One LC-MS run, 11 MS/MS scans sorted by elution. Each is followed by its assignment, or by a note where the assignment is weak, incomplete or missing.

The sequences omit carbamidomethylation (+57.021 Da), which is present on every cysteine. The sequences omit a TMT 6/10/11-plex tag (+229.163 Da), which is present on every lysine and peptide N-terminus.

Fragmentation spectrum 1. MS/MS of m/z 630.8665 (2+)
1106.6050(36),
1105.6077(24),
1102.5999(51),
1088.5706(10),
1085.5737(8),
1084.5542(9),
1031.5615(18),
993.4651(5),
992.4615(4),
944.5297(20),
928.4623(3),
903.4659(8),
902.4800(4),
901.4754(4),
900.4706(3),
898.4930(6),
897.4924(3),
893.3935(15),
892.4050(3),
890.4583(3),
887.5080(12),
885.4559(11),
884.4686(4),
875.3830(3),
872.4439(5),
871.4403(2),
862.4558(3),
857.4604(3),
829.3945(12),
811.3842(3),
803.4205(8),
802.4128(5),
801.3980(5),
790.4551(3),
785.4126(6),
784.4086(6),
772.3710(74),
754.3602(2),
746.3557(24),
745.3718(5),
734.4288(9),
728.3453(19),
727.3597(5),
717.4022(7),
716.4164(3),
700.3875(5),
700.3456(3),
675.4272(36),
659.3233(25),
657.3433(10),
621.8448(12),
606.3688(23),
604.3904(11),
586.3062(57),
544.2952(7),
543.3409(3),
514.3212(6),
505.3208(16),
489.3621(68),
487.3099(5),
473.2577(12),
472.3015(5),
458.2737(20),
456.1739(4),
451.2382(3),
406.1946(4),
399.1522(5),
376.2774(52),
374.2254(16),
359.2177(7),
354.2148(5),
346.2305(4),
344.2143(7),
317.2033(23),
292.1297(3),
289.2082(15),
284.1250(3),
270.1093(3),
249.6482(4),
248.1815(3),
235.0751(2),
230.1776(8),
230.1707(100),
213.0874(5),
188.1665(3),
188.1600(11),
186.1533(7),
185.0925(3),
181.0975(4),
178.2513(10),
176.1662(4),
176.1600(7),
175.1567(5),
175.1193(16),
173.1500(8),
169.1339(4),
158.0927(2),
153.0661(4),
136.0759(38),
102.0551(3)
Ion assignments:
230.1707 whole tag
270.1093 GPD internal
284.1250 PDA internal
289.2082 a1
317.2033 b1
346.2305 a2
374.2254 b2
376.2774 y1
399.1522 PDAD internal
489.3621 y2
586.3062 b4
604.3904 y3
657.3433 b5
675.4272 y4
754.3602 b6-H2O
772.3710 b6
790.4551 y5
857.4604 a7
885.4559 b7
887.5080 y6
944.5297 y7
Best match: SGPDADIK
ID confidence: 0.99
Chemical formula: C49[13C]8H95N11[15N]2O18
Cleavages seen: 7 of 7
Protein match: Large ribosomal subunit protein uL2 (rplB, B8G1W9)
Stretches of unproven order: none

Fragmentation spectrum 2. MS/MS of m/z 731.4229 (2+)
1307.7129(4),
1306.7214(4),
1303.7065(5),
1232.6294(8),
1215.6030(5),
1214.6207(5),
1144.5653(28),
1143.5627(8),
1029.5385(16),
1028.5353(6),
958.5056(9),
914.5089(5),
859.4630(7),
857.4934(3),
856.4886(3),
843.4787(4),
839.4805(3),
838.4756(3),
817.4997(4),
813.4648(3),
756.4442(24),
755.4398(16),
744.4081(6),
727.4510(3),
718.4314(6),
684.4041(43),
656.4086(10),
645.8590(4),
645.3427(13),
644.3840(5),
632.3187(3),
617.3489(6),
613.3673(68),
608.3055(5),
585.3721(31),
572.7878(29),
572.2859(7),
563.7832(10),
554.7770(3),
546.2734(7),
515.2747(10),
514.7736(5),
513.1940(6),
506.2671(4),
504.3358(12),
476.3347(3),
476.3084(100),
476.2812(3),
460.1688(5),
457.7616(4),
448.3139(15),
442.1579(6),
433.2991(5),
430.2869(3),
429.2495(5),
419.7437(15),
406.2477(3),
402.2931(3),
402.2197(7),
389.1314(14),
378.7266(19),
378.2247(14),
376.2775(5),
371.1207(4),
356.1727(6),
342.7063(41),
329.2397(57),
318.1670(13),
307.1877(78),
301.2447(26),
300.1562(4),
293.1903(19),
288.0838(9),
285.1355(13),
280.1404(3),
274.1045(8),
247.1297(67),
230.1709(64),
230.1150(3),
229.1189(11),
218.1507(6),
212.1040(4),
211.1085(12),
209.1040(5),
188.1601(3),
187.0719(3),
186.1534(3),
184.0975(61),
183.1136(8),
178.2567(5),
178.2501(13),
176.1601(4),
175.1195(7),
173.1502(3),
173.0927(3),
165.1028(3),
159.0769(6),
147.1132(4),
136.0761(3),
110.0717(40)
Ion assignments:
230.1709 whole tag
376.2775 y1
402.2197 b2
433.2991 y2
504.3358 y3
546.2734 b4
617.3489 a5
645.3427 b5
718.4314 y5
744.4081 b6
817.4997 y6
843.4787 b7
958.5056 b8
1029.5385 b9
Best match: GDSGVVVDAGK
ID confidence: 0.90
Chemical formula: C57[13C]8H110N14[15N]2O21
Cleavages seen: 8 of 10
Protein match: Electron transfer flavoprotein alpha/beta-subunit (Dhaf_2775, B8FX80)
Stretches of unproven order: G1-D2, S3-G4

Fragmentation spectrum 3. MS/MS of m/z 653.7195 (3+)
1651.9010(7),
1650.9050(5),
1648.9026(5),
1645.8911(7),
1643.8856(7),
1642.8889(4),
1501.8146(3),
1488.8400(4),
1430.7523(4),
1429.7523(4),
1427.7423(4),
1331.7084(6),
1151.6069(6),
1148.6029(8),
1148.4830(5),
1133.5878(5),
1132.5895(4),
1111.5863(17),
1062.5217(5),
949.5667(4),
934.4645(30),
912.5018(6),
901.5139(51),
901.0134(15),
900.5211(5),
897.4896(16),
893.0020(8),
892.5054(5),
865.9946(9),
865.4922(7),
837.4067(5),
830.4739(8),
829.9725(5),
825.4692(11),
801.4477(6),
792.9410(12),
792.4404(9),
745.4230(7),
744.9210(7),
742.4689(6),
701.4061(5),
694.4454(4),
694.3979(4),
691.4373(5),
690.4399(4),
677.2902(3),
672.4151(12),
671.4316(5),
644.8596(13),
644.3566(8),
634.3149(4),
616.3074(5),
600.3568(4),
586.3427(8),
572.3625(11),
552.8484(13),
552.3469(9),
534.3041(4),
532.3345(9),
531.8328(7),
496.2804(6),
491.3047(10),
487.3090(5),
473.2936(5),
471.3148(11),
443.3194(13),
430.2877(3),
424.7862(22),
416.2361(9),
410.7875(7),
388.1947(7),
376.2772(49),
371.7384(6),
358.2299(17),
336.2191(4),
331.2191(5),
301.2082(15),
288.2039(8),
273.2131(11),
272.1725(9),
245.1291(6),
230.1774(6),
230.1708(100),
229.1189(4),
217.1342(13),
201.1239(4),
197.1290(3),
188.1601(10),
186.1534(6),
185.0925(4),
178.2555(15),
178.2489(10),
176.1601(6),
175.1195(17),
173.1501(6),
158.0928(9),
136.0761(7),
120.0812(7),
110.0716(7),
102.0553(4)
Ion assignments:
230.1708 whole tag
273.2131 a1
301.2082 b1
358.2299 b2
376.2772 y1
424.7862 y3++
443.3194 a3
471.3148 b3
473.2936 y2-H2O
491.3047 y2
531.8328 y5++
532.3345 y5++ M+1
572.3625 b4
694.3979 y8++
744.9210 y9++
745.4230 y9++ M+1
792.4404 b11++
792.9410 b11++ M+1
829.9725 y11++
830.4739 y11++ M+1
897.4896 b7
1111.5863 b9
1488.8400 y9
Best match: AGITID[Dehydrated]DVDKDK
ID confidence: 0.45
Other possibilities: AGITIDD[Dehydrated]VDKDK (0.45)
Protein match: Putative cell wall binding repeat 2-containing protein (Dhaf_4483, B8FWI6)

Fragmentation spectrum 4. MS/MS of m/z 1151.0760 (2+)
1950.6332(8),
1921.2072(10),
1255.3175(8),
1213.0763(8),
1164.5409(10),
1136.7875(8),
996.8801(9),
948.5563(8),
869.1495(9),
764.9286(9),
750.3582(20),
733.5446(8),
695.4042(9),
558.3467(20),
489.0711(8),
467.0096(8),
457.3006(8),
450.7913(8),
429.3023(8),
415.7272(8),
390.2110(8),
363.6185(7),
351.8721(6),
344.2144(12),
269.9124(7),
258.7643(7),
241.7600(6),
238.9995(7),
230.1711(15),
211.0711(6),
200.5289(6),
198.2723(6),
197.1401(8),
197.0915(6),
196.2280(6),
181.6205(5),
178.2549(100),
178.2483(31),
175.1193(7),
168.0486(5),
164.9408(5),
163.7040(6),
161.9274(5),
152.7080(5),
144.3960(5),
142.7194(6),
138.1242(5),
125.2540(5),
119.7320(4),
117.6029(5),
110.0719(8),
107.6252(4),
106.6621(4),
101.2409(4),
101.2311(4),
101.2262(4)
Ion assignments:
110.0719 imm. H
175.1193 y1
230.1711 whole tag
344.2144 b1
390.2110 y4
429.3023 a2
457.3006 b2
558.3467 b3
695.4042 b4
750.3582 y7
1164.5409 y11
Best match: NLTHVEVDELGDSLCGASR
ID confidence: 0.90
Chemical formula: C92[13C]4H158N27[15N]O35S
Cleavages seen: 8 of 18
Protein match: Pantothenate synthetase (panC, B8FZE0)
Stretches of unproven order: V5-D8, E9-D12, S13-C15, G16-S18

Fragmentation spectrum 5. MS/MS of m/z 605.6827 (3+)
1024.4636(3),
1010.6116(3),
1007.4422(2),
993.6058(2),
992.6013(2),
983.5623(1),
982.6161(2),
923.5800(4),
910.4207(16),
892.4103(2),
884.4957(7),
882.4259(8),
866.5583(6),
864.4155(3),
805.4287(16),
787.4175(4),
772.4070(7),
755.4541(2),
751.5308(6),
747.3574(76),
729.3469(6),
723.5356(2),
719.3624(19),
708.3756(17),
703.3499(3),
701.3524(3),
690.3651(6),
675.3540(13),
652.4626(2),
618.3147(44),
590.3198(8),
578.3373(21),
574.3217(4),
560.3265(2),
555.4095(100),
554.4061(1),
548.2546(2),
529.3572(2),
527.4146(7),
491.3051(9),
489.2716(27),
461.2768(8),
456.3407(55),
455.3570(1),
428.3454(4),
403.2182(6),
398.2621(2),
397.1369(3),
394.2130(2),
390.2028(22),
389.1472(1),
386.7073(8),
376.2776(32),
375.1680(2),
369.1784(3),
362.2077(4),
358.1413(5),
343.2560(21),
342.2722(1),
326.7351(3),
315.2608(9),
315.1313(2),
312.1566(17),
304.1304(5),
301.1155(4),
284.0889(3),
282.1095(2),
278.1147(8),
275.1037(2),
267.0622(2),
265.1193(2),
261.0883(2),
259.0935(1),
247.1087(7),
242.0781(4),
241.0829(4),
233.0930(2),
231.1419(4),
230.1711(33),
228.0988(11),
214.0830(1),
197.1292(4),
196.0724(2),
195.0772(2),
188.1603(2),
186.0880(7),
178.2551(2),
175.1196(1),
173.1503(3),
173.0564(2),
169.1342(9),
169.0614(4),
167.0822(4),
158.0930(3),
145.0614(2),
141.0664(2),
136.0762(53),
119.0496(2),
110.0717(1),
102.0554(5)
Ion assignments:
230.1711 whole tag
312.1566 PVD internal
315.1313 SP[Oxidation]N internal
315.2608 a1
343.2560 b1
369.1784 PVDG internal
376.2776 y1
394.2130 y5-H2O++
403.2182 y5++
428.3454 a2
456.3407 b2
491.3051 y2
527.4146 a3
555.4095 b3
560.3265 y3-H2O
578.3373 y3
652.4626 b4
675.3540 y4-NH3
723.5356 a5
751.5308 b5
787.4175 y5-H2O
805.4287 y5
866.5583 b6
923.5800 b7
982.6161 a8
992.6013 b8-H2O
993.6058 b8-H2O M+1
1010.6116 b8
Best match: ILVPVDGSP[Oxidation]NSDK
ID confidence: 0.45
Other possibilities: other (0.55)

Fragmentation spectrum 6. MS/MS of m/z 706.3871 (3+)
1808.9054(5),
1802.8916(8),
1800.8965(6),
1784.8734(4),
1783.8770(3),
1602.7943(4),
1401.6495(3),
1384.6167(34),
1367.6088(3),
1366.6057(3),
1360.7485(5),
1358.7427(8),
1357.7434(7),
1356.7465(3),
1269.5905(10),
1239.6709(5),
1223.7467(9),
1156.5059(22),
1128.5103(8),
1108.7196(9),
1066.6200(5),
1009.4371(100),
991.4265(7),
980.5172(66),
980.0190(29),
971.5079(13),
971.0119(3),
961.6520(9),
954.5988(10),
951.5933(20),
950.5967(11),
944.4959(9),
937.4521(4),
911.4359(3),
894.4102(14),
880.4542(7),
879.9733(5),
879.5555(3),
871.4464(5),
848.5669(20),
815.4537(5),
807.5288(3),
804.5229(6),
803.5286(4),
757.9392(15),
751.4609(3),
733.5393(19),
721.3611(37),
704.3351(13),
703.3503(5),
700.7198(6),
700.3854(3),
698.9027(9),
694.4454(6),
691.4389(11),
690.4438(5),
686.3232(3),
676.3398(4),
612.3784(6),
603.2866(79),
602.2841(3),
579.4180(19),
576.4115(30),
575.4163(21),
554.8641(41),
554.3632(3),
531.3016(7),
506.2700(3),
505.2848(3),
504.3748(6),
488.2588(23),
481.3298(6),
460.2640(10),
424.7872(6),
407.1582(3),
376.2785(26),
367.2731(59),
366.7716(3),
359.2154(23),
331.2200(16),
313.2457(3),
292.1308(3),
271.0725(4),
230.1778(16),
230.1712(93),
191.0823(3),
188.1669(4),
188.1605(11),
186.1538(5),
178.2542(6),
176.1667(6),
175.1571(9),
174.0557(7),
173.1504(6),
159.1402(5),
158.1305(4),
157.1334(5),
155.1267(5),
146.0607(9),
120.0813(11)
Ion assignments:
120.0813 imm. F
230.1712 whole tag
292.1308 TW[Trp->Kynurenin] internal
331.2200 a1
359.2154 b1
367.2731 y2++
376.2785 y1
407.1582 DTW[Trp->Kynurenin] internal
424.7872 y3++
460.2640 a2
481.3298 y4++
488.2588 b2
554.8641 y5++
603.2866 b3
612.3784 y6++
676.3398 a4
686.3232 b4-H2O
698.9027 y7-NH3++
700.3854 p-H2O+++
700.7198 p-NH3+++
704.3351 b4
733.5393 y2
757.9392 y8++
815.4537 y9++
848.5669 y3
871.4464 b10++
879.9733 y10++
894.4102 b5
961.6520 y4
991.4265 b6-H2O
1009.4371 b6
1108.7196 y5
1128.5103 a7
1156.5059 b7
1223.7467 y6
1269.5905 b8
1366.6057 b9-H2O
1367.6088 b9-H2O M+1
1384.6167 b9
Best match: EEDTW[Trp->Kynurenin]DFIDKK
ID confidence: 0.90
Chemical formula: C87[13C]12H152N17[15N]3O30
Cleavages seen: 10 of 10
Protein match: L-lactate permease (Dhaf_3391, B8G2Q9)
Stretches of unproven order: none

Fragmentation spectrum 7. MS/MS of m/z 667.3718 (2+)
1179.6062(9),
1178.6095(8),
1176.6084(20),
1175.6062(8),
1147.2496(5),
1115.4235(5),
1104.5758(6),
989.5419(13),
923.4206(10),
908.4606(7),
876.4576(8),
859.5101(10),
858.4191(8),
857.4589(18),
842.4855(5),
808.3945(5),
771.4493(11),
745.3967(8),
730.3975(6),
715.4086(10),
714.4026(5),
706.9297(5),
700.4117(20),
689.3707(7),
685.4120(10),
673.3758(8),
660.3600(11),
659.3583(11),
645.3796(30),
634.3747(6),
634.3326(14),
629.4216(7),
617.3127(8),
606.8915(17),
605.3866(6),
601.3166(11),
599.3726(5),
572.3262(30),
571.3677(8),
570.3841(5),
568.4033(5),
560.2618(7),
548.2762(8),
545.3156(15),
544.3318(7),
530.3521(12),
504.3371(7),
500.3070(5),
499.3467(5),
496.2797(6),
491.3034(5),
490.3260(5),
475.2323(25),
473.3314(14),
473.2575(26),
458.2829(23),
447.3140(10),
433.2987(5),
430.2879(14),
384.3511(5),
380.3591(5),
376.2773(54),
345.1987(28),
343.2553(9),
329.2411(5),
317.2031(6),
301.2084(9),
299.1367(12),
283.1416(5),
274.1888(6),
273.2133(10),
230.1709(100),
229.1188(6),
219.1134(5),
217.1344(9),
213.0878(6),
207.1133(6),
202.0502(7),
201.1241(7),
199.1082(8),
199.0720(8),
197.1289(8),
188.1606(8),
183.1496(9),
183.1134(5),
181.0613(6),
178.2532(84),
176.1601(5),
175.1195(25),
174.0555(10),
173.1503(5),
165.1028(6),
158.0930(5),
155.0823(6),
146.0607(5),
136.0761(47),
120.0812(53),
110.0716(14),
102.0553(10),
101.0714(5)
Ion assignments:
102.0553 imm. E
158.0930 y1-NH3
175.1195 y1
230.1709 whole tag
274.1888 y2
317.2031 a1
345.1987 b1
430.2879 a2
458.2829 b2
475.2323 y3-NH3
571.3677 b3
617.3127 y5-NH3
634.3326 y5
700.4117 b4
771.4493 b5
842.4855 b6
876.4576 y7
989.5419 y8
Best match: DILEAAW[Dioxidation]VR
ID confidence: 0.90
Chemical formula: C57[13C]4H97N14[15N]O18
Cleavages seen: 8 of 8
Protein match: Phenylalanine--tRNA ligase alpha subunit (pheS, B8G0L8)
Stretches of unproven order: none

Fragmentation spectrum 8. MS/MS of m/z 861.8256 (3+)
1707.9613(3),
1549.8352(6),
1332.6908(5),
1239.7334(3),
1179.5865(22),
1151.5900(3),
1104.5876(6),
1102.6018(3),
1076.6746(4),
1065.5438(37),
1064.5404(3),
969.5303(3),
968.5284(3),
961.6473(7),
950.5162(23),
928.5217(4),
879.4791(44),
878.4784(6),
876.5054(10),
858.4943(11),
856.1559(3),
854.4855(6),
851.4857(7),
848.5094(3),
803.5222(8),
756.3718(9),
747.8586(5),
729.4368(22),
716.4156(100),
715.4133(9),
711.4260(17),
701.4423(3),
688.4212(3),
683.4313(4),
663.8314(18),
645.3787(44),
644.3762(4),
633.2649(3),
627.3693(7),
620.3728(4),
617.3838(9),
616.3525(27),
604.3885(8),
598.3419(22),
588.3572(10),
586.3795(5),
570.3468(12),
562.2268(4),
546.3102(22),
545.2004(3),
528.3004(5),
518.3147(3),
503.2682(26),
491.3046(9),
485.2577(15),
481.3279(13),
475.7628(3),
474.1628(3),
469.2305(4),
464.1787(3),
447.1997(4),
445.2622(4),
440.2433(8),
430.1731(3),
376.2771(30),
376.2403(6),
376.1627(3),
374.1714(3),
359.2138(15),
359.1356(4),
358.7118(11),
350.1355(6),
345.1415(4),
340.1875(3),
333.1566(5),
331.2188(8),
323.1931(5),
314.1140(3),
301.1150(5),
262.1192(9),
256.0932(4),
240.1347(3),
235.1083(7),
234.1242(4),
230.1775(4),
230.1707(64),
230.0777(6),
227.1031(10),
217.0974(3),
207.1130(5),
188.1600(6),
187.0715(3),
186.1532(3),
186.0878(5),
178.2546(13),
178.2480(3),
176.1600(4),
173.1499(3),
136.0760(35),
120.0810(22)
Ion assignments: no ion series assigned
Best match: none found

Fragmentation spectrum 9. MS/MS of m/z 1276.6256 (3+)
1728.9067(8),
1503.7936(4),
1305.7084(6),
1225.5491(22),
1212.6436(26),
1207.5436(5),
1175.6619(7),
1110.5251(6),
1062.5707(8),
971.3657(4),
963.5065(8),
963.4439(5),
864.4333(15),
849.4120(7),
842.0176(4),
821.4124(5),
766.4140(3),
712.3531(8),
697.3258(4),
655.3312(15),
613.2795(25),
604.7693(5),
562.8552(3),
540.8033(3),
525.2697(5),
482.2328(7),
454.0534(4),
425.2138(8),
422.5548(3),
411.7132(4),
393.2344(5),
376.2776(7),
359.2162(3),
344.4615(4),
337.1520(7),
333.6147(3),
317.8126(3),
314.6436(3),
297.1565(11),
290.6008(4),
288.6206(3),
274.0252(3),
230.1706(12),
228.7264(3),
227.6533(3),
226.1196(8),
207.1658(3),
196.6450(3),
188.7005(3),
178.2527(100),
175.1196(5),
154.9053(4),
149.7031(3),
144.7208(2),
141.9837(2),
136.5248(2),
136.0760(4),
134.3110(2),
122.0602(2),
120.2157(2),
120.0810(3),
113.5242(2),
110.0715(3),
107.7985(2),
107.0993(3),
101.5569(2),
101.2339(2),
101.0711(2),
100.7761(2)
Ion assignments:
101.0711 imm. Q
110.0715 imm. H
120.0810 imm. F
136.0760 imm. Y
175.1196 y1
230.1706 whole tag
297.1565 PAQ internal
393.2344 b1
425.2138 b5++
482.2328 b6++
525.2697 PAQID internal
604.7693 b8-NH3++
613.2795 b8++
655.3312 b3
697.3258 b10++
712.3531 b4
821.4124 a5
849.4120 b5
864.4333 y10
963.5065 y11
1062.5707 y12
1110.5251 b7
1175.6619 y13
1207.5436 b8-H2O
1225.5491 b8
1503.7936 y16
1728.9067 y18
Best match: YFDGHNFDPAQIDGYQPQAQEIVVGGLSGFGGGR isolated at M+2
ID confidence: 0.85
Other possibilities: other (0.15)
Chemical formula: C169[13C]4H250N45[15N]O53
Cleavages seen: 15 of 33
Protein match: Prokaryotic membrane lipoprotein lipid attachment site profile (Dhaf_3331, B8G2J9)
Stretches of unproven order: F2-D3, P9-A10, Q11-Q16, P17-Q18, A19-E21, G25-G33

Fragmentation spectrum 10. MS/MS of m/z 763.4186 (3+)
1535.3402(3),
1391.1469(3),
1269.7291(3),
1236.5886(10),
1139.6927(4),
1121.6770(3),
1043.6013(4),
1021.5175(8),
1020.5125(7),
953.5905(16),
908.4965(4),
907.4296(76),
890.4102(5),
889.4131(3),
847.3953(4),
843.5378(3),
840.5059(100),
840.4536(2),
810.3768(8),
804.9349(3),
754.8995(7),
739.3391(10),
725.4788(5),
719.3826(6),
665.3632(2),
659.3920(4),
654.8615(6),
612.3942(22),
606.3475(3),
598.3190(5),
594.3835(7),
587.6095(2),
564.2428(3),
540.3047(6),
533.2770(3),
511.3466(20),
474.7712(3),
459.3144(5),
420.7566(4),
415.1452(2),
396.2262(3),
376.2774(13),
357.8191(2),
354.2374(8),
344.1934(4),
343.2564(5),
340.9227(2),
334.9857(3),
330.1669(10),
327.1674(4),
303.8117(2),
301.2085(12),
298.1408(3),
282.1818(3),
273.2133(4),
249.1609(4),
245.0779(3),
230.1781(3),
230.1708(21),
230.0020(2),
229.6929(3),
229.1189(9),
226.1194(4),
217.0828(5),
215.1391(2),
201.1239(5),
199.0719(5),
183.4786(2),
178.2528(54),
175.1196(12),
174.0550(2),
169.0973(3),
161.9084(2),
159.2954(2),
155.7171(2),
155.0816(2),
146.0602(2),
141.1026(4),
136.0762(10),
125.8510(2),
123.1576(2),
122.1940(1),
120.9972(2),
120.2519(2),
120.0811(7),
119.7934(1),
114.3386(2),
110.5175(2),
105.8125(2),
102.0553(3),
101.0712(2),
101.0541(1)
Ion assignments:
102.0553 imm. E
141.1026 PA-CO internal
169.0973 PA internal
175.1196 y1
199.0719 SE-H2O internal
201.1239 LD-CO internal
215.1391 LT internal
217.0828 SE internal
226.1194 PAG internal
229.1189 LD internal
230.1708 whole tag
273.2133 a1
282.1818 IPA internal
301.2085 b1
327.1674 PAGT internal
330.1669 TLD internal
511.3466 b3
540.3047 PLTLD internal
564.2428 y4-NH3
594.3835 b4-H2O
612.3942 b4
725.4788 b5
739.3391 y6
810.3768 y7
840.5059 b6
889.4131 y8-H2O
890.4102 y8-NH3
907.4296 y8
953.5905 b7
1020.5125 y9
1021.5175 y9 M+1
1121.6770 b9-H2O
1139.6927 b9
1236.5886 y11
Best match: APLTLDIVSEIPAGTW[Trp->Kynurenin]SER
ID confidence: 0.85
Other possibilities: other (0.15)
Chemical formula: C99[13C]4H167N24[15N]O33
Cleavages seen: 13 of 18
Protein match: Molybdopterin molybdenumtransferase (Dhaf_4098, B8FTL5)
Stretches of unproven order: P2-L3, G14-E18

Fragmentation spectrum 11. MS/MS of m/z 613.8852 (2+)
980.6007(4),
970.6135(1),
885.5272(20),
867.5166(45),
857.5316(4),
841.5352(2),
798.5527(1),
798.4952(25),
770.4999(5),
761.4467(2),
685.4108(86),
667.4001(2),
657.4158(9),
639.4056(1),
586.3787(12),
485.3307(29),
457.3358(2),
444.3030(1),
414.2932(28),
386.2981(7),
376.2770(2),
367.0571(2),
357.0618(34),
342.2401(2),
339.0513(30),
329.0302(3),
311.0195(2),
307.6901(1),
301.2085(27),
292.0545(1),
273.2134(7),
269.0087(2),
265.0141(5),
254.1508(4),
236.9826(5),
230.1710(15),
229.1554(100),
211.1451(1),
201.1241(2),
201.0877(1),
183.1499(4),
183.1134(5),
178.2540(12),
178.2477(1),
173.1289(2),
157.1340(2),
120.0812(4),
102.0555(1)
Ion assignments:
102.0555 imm. E
173.1289 IS-CO internal
183.1134 IS-H2O internal
201.0877 AE internal
201.1241 IS internal
211.1451 y2-H2O
229.1554 y2
230.1710 whole tag
273.2134 a1
301.2085 b1
342.2401 y3
386.2981 a2
414.2932 b2
457.3358 a3
485.3307 b3
657.4158 a5
667.4001 b5-H2O
685.4108 b5
770.4999 a6
798.4952 b6
857.5316 a7
867.5166 b7-H2O
885.5272 b7
980.6007 b8-H2O
Best match: AIAEAISLPL
ID confidence: 0.99
Chemical formula: C54[13C]4H100N11[15N]O16
Cleavages seen: 7 of 9
Protein match: 4-hydroxy-tetrahydrodipicolinate synthase (dapA, B8FQY8)
Stretches of unproven order: E4-A5, P9-L10

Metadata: The biological material was derived from Desulfitobacterium hafniense DCB-2. The sample: strain: DCB-2; material: cells; extract: OFF-Gel peptide fraction; fraction: 01. Proteins were digested with trypsin. Recorded with HCD fragmentation (instrument: Orbitrap Fusion Lumos).